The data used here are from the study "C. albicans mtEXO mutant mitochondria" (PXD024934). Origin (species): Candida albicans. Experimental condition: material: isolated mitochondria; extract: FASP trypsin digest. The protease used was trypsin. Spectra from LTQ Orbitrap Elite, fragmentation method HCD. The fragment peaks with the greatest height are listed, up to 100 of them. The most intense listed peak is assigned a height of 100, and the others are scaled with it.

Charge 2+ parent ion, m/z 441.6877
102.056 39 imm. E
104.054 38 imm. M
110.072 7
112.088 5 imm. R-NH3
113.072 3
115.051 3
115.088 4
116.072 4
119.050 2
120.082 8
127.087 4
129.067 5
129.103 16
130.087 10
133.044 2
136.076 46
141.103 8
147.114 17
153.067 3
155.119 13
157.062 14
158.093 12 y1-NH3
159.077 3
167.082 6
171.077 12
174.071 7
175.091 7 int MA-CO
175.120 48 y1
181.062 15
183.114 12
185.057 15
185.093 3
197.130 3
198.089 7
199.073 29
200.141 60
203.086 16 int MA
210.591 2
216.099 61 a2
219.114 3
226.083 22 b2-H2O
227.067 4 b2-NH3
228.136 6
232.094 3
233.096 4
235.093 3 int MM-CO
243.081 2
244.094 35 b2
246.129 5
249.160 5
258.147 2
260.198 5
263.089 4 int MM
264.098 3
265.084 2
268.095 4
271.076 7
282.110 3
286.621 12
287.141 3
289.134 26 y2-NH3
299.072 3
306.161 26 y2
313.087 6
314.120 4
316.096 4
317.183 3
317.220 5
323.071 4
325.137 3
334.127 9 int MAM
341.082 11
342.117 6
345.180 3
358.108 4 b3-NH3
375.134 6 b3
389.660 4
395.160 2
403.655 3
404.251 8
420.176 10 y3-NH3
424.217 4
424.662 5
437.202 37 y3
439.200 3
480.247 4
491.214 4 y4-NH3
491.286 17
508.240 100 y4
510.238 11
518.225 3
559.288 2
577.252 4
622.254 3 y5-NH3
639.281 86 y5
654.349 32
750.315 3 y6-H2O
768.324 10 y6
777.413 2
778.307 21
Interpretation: NEMAMMR (confidence 0.99)
Mods: none; Elemental formula: C33H59N11O11S3; Monoisotopic mass: 881.3558 Da; Share of listed intensity explained: 51%; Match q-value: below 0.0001; Organism: Candida albicans; Neutral mass: 881.361 Da